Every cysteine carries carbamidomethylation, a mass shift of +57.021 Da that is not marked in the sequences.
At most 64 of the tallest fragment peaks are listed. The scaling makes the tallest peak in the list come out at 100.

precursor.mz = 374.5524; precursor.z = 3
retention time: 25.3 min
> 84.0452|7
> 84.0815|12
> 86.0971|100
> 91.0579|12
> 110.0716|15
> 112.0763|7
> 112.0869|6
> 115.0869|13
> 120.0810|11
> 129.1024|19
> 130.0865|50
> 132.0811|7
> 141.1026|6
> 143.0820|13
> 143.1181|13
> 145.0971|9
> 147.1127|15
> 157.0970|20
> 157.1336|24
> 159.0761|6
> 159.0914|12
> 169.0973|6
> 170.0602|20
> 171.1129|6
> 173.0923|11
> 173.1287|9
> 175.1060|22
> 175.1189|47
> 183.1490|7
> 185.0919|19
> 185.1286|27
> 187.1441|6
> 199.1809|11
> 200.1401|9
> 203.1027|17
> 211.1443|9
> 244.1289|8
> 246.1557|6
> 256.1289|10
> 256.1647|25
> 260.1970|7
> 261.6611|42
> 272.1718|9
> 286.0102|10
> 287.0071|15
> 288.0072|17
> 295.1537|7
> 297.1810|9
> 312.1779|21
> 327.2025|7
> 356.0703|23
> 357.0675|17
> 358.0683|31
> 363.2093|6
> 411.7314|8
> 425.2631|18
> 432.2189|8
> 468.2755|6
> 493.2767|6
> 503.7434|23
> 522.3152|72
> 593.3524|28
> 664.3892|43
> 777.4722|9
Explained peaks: 175.12 = y1 +R, 312.18 = y2 +H, 425.26 = y3 +L, 522.32 = y4 +P, 261.66 = y4²⁺, 593.35 = y5 +A, 297.18 = y5²⁺, 664.39 = y6 +A, 777.47 = y7 +L, 203.10 = b2 +TT, 295.15 = y2-NH3, 185.09 = b2-H2O, 256.13 = b3-H2O, 175.11 = a2, 115.09 = int. AA-CO, 141.10 = int. AP-CO, 143.08 = int. AA, 145.10 = int. TA-CO, 157.13 = int. AL-CO, 169.10 = int. AP, 173.09 = int. TA, 183.15 = int. PL-CO, 185.13 = int. AL, 211.14 = int. PL, 244.13 = int. TAA, 256.16 = int. AAL, 327.20 = int. AALA, 86.10 = Imm-L/I, 110.07 = Imm-H, 112.09 = Imm-R-NH3
Proposed peptides:
- TTAALAAPLHR | 99%
Modified residues: none
Monoisotopic mass: 1120.6353 Da
Precursor mass error: +0.1 ppm
Matched intensity: 60%
Bonds covered: 8 of 10
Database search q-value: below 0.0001
From protein: Acyl-CoA dehydrogenase (FRAAL0379, Q0RTP3)
Position in protein: 122-132
Species: Frankia alni
Observed mass: 1120.635 Da

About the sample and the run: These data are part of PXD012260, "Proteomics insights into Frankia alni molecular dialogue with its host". Sample organism: Frankia alni ACN14a. Sample details: strain: ACN14a. Enzyme used for proteolysis: trypsin. Measured on Q Exactive.